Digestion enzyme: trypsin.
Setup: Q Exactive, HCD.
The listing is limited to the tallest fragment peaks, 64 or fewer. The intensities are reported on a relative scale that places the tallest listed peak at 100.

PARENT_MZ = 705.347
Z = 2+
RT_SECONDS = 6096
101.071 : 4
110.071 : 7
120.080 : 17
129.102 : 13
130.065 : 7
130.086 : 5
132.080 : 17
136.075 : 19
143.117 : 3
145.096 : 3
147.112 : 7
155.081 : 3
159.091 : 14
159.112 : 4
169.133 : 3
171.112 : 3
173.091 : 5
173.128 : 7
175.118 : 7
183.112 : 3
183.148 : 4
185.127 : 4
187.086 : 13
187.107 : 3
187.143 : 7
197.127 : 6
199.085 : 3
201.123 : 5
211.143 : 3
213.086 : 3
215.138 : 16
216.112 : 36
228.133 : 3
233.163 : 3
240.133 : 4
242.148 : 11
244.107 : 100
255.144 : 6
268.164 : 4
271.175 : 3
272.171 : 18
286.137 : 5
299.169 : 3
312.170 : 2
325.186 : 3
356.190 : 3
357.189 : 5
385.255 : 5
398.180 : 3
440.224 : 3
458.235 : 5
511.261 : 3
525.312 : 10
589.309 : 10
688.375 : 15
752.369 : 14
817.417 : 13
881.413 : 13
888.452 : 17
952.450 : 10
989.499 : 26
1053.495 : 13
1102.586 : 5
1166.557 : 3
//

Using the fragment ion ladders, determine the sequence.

The precursor's neutral mass is 1408.679 Da, given m/z 705.347 and charge 2+.

From a start of water plus a proton (19.018), the y ions read from the C-terminal end:
y1 175.118: +156.100 = R
y2 272.171: +97.053 = P
y3 385.255: +113.084 = L/I
y5 589.309: +204.054 = a gap, perhaps G + M(+15.99)
y6 752.369: +163.060 = Y
y7 881.413: +129.044 = E
y8 952.450: +71.037 = A
y9 1053.495: +101.045 = T
The gap from the last y ion to the whole peptide (MH+) is 356.19, which corresponds to a stretch that the mass alone does not identify

The b ions, taken from the N-terminus, build up from a proton (1.007):
b2 244.107: +243.100 = a gap, perhaps D + Q, or E + N, or G + W
b3 357.189: +113.082 = L/I
b4 458.235: +101.046 = T

Result: <243.100>LTAEY<204.054>LPR, incomplete where a mass is shown. Any L could be I.

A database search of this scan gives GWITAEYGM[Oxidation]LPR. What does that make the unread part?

243.100 = GW (calculated 243.101)
204.054 = GM[Oxidation] (calculated 204.057)
The peptide's calculated mass is 1408.681 Da.

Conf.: 0.99
What each peak is: 175.118: y1, 272.171: y2, 385.255: y3, 589.309: y5, 752.369: y6, 881.413: y7, 952.450: y8, 1053.495: y9, 244.107: b2, 357.189: b3, 458.235: b4, 255.144: y2-17, 525.312: y5-64, 688.375: y6-64, 817.417: y7-64, 888.452: y8-64, 989.499: y9-64, 1102.586: y10-64, 440.224: b4-18, 511.261: b5-18, 216.112: a2, 145.096: internal TA-28, 155.081: internal TA-18, 173.091: internal TA, 183.148: internal LP-28, 187.143: internal IT-28, 197.127: internal IT-18, 211.143: internal LP, 215.138: internal IT, 136.075: immonium Y, 159.091: immonium W